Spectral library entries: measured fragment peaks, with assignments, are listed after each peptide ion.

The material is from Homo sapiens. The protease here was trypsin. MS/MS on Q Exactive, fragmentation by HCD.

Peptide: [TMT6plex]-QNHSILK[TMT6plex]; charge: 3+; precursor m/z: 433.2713
	136.076/285
	158.092/177
	173.128/137
	173.149/38
	175.119/459
	176.159/70
	179.092/74
	186.152/29
	188.159/68
	230.170/794 = cleaved tag
	248.181/632
	282.165/120
	282.658/461
	291.171/1000
	296.163/29 = b3-H2O++
	296.655/249 = b3-NH3++
	301.243/73
	305.169/341 = b3++
	315.260/65
	317.170/125
	321.155/32
	322.226/86
	325.681/107
	329.238/68
	330.234/152 = a1
	331.166/71
	334.687/179
	339.679/413 = b4-H2O++
	340.169/82 = b4-NH3++
	343.253/105
	345.196/35
	348.685/199 = b4++
	358.229/390 = b1
	373.710/158
	375.253/38
	376.275/768 = y1
	382.223/135
	409.218/102
	421.591/65
	428.233/146
	444.275/199 = a2
	456.763/118
	458.281/198
	472.272/928 = b2
	489.359/886 = y2
	506.316/85
	513.305/91
	529.318/218
	538.261/95
	543.261/449
	581.334/96 = a3
	592.305/42 = b3-NH3
	602.444/292 = y3
	609.328/112 = b3
	637.332/32
	642.325/41
	689.476/223 = y4
	696.361/70 = b4
	707.382/103
	708.370/166
	709.360/255
	711.390/196
	712.374/112
	778.429/33
Assignment confidence: confident

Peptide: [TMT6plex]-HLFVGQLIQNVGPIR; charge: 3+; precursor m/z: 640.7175
	120.081/474 = F immonium
	136.076/117
	155.082/88 = internal GP
	157.097/59 = internal VG
	158.093/66 = y1-NH3
	174.124/59
	175.119/446 = y1
	176.160/75
	183.149/120 = internal PI-CO
	186.088/152 = internal GQ
	199.181/78
	211.145/61 = internal PI
	227.103/78
	230.170/594 = cleaved tag
	240.660/64 = b2++
	242.150/68 = internal QL
	243.109/100 = internal QN
	248.181/451
	254.150/63 = internal VGP
	285.156/85 = internal VGQ
	300.197/314
	314.195/359 = b3++
	339.235/148 = a1
	349.732/179
	358.229/113
	363.729/296 = b4++
	367.229/749 = b1
	376.276/170
	385.256/127 = y3
	392.239/186 = b5++
	400.753/398
	425.251/240 = y4-NH3
	442.277/675 = y4
	452.318/71 = a2
	456.269/351 = b6++
	457.299/183
	476.306/75
	480.314/1000 = b2
	512.811/84 = b7++
	541.346/242 = y5
	570.383/183
	586.305/94
	599.388/108 = a3
	627.382/977 = b3
	638.363/122 = y6-NH3
	655.390/419 = y6
	664.381/64
	683.466/92
	726.451/358 = b4
	765.436/110
	766.422/264 = y7-NH3
	783.452/771 = y7
	793.422/73
	794.419/83
	800.499/155
	883.537/124 = a6
	896.532/499 = y8
	911.531/567 = b6
	996.619/61 = a7
	1009.616/186 = y9
	1019.515/68
	1020.519/71
	1024.619/104 = b7
	1194.698/81 = y11
Assignment confidence: confident

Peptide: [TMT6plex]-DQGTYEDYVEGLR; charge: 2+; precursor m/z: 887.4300
	136.076/364 = Y immonium
	143.118/59 = internal GL-CO
	158.092/180 = y1-NH3
	171.113/39 = internal GL
	173.149/39
	175.119/441 = y1
	187.071/45 = internal EG
	188.160/60
	230.170/349 = cleaved tag
	235.144/40 = internal YV-CO
	245.076/41 = internal ED
	248.181/72
	263.139/38 = internal YV
	271.176/81 = y2-NH3
	273.212/193
	288.203/38 = y2
	293.113/39 = internal YE
	310.187/48
	328.198/122 = y3-NH3
	345.197/599 = b1
	345.224/592 = y3
	362.224/65
	408.140/102 = internal YED
	445.261/130 = a2
	457.240/86 = y4-NH3
	473.256/239 = b2
	474.266/74 = y4
	530.277/127 = b3
	573.337/63 = y5
	587.300/56
	603.330/102 = a4
	613.315/72 = b4-H2O
	631.325/269 = b4
	736.399/1000 = y6
	766.392/72 = a5
	776.377/37 = b5-H2O
	794.388/172 = b5
	834.402/38 = y7-NH3
	851.426/164 = y7
	865.415/60
	878.421/104 = parent-H2O++
	895.436/54 = a6
	923.429/165 = b6
	980.471/54 = y8
	1020.445/54 = b7-H2O
	1021.434/59 = b7-NH3
	1037.450/54
	1038.458/920 = b7
	1143.529/99 = y9
	1173.528/86 = a8
	1201.521/298 = b8
	1244.576/65 = y10
	1300.586/120 = b9
	1301.599/187 = y11
	1411.646/83
	1412.633/188
	1429.655/332
	1486.658/73 = b11
	1544.684/95
	1598.711/66
	1601.714/58
	1615.721/155
	1616.724/388
	1619.732/229
Assignment confidence: confident